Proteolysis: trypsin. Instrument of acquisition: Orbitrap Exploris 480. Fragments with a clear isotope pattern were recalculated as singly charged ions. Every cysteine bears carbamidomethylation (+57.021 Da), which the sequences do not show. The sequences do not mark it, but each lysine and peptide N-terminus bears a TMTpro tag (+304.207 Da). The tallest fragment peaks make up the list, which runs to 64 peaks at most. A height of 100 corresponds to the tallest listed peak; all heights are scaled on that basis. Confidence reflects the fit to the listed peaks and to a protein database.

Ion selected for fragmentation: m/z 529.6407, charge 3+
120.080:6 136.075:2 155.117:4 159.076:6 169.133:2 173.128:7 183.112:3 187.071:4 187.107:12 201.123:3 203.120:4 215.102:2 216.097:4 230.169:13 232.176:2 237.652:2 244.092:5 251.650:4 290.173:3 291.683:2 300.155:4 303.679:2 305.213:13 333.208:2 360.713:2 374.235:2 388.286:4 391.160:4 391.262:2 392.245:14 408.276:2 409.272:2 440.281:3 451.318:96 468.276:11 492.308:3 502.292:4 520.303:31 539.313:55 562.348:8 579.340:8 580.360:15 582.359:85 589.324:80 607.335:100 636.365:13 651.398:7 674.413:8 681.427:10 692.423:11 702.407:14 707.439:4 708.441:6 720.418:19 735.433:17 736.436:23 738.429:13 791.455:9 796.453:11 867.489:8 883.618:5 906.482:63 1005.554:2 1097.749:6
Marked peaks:
  451.318 y1 +K
  582.359 y2 +M
  291.683 y2^2
  681.427 y3 +V
  796.453 y4 +D
  867.489 y5 +A
  392.245 b1 +S
  520.303 b2 +Q
  607.335 b3 +S
  720.418 b4 +I
  791.455 b5 +A
  906.482 b6 +D
  1005.554 b7 +V
  502.292 b2-18
  589.324 b3-18
  702.407 b4-18
  492.308 a2
  579.340 a3
  692.423 a4
  159.076 internal AD-28
  173.128 internal SI-28
  183.112 internal SI-18
  187.071 internal AD
  187.107 internal DV-28
  201.123 internal SI
  215.102 internal DV
  216.097 internal QS
  300.155 internal IAD
  305.213 cleaved tag
Assignment: SQSIADVMK (prob. 99%)
Elemental formula: C56[13C]14H121N13[15N]4O21S | Monoisotopic mass: 1585.8995 Da | Precursor error: +0.5 ppm | Bonds covered: 8 of 8 | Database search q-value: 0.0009 | Precursor neutral mass: 1585.900 Da